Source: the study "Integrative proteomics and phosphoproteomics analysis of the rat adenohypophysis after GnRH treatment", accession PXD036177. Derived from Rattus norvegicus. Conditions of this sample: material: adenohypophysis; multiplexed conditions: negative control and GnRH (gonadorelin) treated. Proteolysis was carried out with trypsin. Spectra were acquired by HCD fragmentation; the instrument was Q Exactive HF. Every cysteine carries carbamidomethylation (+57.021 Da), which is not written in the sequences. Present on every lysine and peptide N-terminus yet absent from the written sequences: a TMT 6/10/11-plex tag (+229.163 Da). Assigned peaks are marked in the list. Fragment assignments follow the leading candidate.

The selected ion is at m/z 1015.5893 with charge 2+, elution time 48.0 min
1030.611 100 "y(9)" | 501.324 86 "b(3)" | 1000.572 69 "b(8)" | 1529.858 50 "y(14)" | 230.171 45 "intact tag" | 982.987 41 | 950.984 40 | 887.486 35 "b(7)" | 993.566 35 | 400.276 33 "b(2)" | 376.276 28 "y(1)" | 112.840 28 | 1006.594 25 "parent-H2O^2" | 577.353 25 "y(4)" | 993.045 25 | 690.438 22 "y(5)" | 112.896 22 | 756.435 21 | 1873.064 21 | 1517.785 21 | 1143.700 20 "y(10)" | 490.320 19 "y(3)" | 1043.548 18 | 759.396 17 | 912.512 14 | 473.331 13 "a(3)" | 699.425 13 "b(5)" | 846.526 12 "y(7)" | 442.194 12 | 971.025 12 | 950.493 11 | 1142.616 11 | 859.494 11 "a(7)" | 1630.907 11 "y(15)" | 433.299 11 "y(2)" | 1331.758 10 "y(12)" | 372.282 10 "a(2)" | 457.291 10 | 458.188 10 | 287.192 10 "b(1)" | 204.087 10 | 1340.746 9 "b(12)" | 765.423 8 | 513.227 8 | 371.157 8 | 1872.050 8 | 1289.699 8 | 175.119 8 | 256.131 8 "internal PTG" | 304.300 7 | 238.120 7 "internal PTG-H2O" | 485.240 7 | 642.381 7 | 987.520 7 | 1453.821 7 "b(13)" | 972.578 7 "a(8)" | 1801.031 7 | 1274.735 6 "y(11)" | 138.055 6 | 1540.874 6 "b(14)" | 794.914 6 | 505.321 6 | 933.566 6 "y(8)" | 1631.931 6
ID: GLTPTGMLPSGVLSGGK [0.99]
PTMs: only the fixed ones | Chemical formula: C84[13C]8H158N20[15N]2O26S | Mass error: -0.3 ppm | Bond coverage: 14 of 16 | From protein: Protein phosphatase 3 catalytic subunit alpha (Ppp3ca, P63329) | Taxon: Rattus norvegicus | Observed mass: 2029.164 Da | Order not fixed by the main ion series: P4-T5, G11-V12